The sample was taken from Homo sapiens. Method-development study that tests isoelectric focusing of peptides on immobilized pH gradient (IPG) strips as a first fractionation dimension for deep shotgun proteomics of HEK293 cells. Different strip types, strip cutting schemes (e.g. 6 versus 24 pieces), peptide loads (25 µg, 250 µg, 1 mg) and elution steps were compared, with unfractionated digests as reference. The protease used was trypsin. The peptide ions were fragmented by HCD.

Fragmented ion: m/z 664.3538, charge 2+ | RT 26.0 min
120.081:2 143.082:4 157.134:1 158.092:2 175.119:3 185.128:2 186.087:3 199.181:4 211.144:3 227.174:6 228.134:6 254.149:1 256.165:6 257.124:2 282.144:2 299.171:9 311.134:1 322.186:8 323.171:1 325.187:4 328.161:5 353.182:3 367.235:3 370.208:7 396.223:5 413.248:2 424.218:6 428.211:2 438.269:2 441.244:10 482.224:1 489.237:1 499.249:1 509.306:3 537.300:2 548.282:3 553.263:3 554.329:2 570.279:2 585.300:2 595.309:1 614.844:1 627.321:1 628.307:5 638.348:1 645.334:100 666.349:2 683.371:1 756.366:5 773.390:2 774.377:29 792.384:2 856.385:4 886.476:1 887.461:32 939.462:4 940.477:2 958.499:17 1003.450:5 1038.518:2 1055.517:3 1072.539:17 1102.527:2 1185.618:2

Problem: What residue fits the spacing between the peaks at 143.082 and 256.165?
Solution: Gap 113.083: leucine or isoleucine (L/I), residue mass 113.084.

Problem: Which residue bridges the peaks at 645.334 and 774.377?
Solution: It works out to 129.043, which fits glutamine (Q) with deamidation (residue mass 129.043).

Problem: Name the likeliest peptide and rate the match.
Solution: AALNALQ[+0.9840]PPEFR - almost certain

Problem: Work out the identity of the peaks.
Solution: 175.119 is y1, 322.186 is y2, 548.282 is y4, 645.334 is y5, 774.377 is y6, 887.461 is y7, 958.499 is y8, 1072.539 is y9, 1185.618 is y10, 143.082 is b2, 256.165 is b3, 370.208 is b4, 441.244 is b5, 554.329 is b6, 683.371 is b7, 158.092 is y1-17, 627.321 is y5-18, 628.307 is y5-17, 756.366 is y6-18, 1055.517 is y9-17, 353.182 is b4-17, 424.218 is b5-17, 537.300 is b6-17, 666.349 is b7-17, 413.248 is a5, 157.134 is internal AL-28, 185.128 is internal AL, 186.087 is internal NA, 228.134 is internal LN, 299.171 is internal ALN, 428.211 is internal NALQ[+0.9840], 120.081 is Imm-F

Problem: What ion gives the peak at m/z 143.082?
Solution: m/z 143.082 is b2: the first 2 residues (AA), charge 1+.